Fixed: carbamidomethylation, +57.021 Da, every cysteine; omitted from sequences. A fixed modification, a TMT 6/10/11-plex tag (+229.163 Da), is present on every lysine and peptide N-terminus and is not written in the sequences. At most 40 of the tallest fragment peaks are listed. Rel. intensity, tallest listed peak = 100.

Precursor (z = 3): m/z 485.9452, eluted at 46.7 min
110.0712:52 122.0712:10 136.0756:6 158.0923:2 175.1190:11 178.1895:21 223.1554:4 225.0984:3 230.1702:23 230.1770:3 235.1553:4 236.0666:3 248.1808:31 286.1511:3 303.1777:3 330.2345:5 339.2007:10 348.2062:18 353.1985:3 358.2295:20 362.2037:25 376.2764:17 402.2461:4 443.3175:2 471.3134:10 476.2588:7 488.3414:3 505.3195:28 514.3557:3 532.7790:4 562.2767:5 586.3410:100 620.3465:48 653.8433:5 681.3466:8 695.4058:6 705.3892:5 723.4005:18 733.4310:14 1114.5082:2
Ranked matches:
- QIDHIDEK (high, 99%)
PTMs: only the fixed ones
Calculated mass: 1454.8135 Da
Error: +0.2 ppm
Explained intensity: 70%
Cleavages seen: 7 of 7
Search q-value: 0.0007
From protein: Lumican (LUM, P51884)
Species: Homo sapiens
Identified fragments: imm. H = 110.0712, cleaved tag = 230.1702, a1+ = 330.2345, b4-H2O++ = 353.1985, b1+ = 358.2295, b4++ = 362.2037, y1+ = 376.2764, a2+ = 443.3175, b2+ = 471.3134, b6++ = 476.2588, y2+ = 505.3195, b3+ = 586.3410, y3+ = 620.3465, a4+ = 695.4058, b4-H2O+ = 705.3892, b4+ = 723.4005, y4+ = 733.4310

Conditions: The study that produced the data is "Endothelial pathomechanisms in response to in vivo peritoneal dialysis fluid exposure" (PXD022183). Sample origin: Homo sapiens. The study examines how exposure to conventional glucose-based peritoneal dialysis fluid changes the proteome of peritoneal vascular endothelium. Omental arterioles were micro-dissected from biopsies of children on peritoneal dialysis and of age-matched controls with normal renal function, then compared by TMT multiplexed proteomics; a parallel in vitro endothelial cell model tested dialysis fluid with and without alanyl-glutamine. Protease: trypsin. The measurements used Q Exactive as the mass spectrometer and HCD for fragmentation.